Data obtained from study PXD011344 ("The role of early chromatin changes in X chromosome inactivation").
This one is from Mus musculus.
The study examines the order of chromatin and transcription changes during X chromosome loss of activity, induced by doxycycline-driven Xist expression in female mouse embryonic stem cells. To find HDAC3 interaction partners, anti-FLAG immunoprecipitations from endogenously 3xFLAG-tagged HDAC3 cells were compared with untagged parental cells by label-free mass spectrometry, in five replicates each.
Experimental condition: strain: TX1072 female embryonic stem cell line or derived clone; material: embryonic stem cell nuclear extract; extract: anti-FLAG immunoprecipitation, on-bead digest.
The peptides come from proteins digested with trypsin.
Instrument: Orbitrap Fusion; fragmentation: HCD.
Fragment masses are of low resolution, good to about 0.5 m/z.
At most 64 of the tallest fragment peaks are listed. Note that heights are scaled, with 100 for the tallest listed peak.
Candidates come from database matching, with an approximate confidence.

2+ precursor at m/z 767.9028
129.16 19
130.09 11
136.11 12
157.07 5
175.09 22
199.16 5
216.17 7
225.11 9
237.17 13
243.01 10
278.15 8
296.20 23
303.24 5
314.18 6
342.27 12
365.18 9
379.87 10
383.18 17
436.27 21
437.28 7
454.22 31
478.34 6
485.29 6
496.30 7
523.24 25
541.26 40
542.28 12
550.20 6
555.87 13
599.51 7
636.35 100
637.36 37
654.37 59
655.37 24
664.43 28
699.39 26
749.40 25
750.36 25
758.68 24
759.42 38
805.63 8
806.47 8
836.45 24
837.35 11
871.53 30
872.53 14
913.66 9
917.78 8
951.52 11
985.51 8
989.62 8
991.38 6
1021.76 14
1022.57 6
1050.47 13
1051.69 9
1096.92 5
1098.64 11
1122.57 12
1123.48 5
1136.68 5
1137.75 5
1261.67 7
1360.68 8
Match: NTLRVDGDNIYVR [secure, 99%]
PTMs: none; Cleavages seen: 9 of 12; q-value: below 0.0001; From protein: Band 4.1-like protein 2 (Epb41l2, O70318); Species: Mus musculus; Stretches of unproven order: N1-T2, L3-R4, G7-D8
What each peak is:
129.16 19 ?
130.09 11 ?
136.11 12 imm Y
157.07 5 y1-H2O
175.09 22 y1
199.16 5 b2-NH3
216.17 7 b2
225.11 9 ?
237.17 13 ?
243.01 10 ?
278.15 8 ?
296.20 23 ?
303.24 5 ?
314.18 6 ?
342.27 12 ?
365.18 9 ?
379.87 10 ?
383.18 17 ?
436.27 21 b8++
437.28 7 y3
454.22 31 ?
478.34 6 ?
485.29 6 b4
496.30 7 ?
523.24 25 ?
541.26 40 ?
542.28 12 ?
550.20 6 y4
555.87 13 ?
599.51 7 ?
636.35 100 ?
637.36 37 ?
654.37 59 ?
655.37 24 ?
664.43 28 y5
699.39 26 b6
749.40 25 ?
750.36 25 ?
758.68 24 ?
759.42 38 ?
805.63 8 ?
806.47 8 ?
836.45 24 y7
837.35 11 y7 iso1
871.53 30 b8
872.53 14 b8 iso1
913.66 9 ?
917.78 8 ?
951.52 11 y8
985.51 8 b9
989.62 8 ?
991.38 6 ?
1021.76 14 ?
1022.57 6 ?
1050.47 13 y9
1051.69 9 ?
1096.92 5 ?
1098.64 11 b10
1122.57 12 ?
1123.48 5 ?
1136.68 5 ?
1137.75 5 ?
1261.67 7 b11
1360.68 8 b12